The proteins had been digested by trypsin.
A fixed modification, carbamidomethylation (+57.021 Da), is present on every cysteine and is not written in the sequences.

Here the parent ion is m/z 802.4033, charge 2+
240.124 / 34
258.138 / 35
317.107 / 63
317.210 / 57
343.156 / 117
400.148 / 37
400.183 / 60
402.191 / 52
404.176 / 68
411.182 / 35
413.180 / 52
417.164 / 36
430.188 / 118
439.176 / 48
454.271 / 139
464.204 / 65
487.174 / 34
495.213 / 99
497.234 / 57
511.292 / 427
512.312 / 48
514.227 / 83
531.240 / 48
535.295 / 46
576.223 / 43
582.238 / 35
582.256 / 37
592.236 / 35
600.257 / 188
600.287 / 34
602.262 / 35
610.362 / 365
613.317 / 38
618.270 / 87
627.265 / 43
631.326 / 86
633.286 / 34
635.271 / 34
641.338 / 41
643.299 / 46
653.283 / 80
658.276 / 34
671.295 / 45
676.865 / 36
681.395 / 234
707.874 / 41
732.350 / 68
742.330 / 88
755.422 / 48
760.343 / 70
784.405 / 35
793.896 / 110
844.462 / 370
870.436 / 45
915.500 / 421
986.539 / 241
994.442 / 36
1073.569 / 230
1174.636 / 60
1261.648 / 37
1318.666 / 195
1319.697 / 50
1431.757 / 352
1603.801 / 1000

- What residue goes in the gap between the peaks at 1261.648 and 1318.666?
  The distance between the peaks is 57.018, which fits the residue mass of glycine (G), 57.021.

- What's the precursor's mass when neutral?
  It comes to 1602.792 Da, via (m/z − 1.00728) × 2.

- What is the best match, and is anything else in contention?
  GDIGSTSAAYAVGHLGK
Estimated confidence: high
Not ruled out: n/a

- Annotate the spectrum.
  343.156  b4
430.188  b5
454.271  y4
511.292  y5
531.240  b6
600.257  b7-H2O
610.362  y6
618.270  b7
631.326  y13^2
671.295  b8-H2O
681.395  y7
707.874  y15-NH3^2
732.350  a9
742.330  b9-H2O
760.343  b9
793.896  precursor-NH3^2
844.462  y8
915.500  y9
986.539  y10
994.442  b11
1073.569  y11
1261.648  y13
1318.666  y14
1431.757  y15
1603.801  precursor

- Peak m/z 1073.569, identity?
  m/z 1073.569 is y11: the last 11 residues (SAAYAVGHLGK), charge 1+.

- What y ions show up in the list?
  y4, y5, y6, y7, y8, y9, y10, y11, y13, y14 and y15.